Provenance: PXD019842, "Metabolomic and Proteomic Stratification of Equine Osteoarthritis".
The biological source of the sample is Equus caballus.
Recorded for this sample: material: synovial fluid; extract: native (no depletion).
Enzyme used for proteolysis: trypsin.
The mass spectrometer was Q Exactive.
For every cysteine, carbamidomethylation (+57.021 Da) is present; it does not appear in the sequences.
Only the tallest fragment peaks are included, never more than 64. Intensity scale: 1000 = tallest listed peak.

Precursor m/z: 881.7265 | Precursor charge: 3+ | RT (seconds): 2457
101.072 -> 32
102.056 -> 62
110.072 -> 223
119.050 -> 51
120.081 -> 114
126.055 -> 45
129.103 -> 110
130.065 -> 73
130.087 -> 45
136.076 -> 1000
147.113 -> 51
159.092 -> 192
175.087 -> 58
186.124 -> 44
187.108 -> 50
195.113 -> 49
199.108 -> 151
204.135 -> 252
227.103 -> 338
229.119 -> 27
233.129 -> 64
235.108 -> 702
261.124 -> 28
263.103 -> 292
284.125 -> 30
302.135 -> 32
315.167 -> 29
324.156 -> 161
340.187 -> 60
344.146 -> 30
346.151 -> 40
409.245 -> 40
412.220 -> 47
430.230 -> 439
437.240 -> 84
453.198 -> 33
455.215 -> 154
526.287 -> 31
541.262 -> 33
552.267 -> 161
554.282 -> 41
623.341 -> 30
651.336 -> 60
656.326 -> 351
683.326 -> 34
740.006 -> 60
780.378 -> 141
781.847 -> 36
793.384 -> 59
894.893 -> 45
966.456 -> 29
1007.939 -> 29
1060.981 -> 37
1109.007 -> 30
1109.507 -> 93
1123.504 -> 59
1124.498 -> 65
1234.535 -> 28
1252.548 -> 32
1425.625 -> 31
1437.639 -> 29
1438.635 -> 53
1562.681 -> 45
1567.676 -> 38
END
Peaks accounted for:
m/z 147.113: y(1) +K
m/z 204.135: y(2) +G
m/z 430.230: y(4) +PE
m/z 656.326: y(6) +PE
m/z 793.384: y(7) +H
m/z 1123.504: y(10) +SNE
m/z 1252.548: y(11) +Q[Deamidated]
m/z 1438.635: y(12) +W
m/z 1567.676: y(13) +E
m/z 1060.981: y(18)^2
m/z 1109.507: y(19)^2 +P
m/z 740.006: y(19)^3
m/z 263.103: b(2) +DF
m/z 129.103: y(1)-H2O
m/z 130.087: y(1)-NH3
m/z 186.124: y(2)-H2O
m/z 187.108: y(2)-NH3
m/z 315.167: y(3)-H2O
m/z 412.220: y(4)-H2O
m/z 541.262: y(5)-H2O
m/z 1234.535: y(11)-H2O
m/z 235.108: a(2)
m/z 195.113: internal PP
m/z 199.108: internal PE-CO
m/z 227.103: internal PE
m/z 229.119: internal ID
m/z 233.129: internal YP-CO
m/z 261.124: internal YP
m/z 284.125: internal PEG
m/z 324.156: internal PPE
m/z 340.187: internal PEI
m/z 344.146: internal DVE
m/z 437.240: internal PPEI
m/z 453.198: internal PEPE
m/z 455.215: internal PEID
m/z 552.267: internal PPEID
m/z 554.282: internal PEIDV
m/z 651.336: internal PPEIDV
m/z 683.326: internal PEIDVE
m/z 102.056: imm. E
m/z 110.072: imm. H
m/z 120.081: imm. F
m/z 136.076: imm. Y
m/z 159.092: imm. W
m/z 1124.498: y(10)+i
Call: DFYPPEIDVEWQ[Deamidated]SNEHPEPEGK
Assignment confidence: 0.70
Lower-ranked matches: DFYPPEIDVEWQSN[Deamidated]EHPEPEGK 0.30
Protein: Immunoglobulin heavy constant mu (IGHM, H9GZQ9) | Location: 378-399 | Observed mass: 2642.158 Da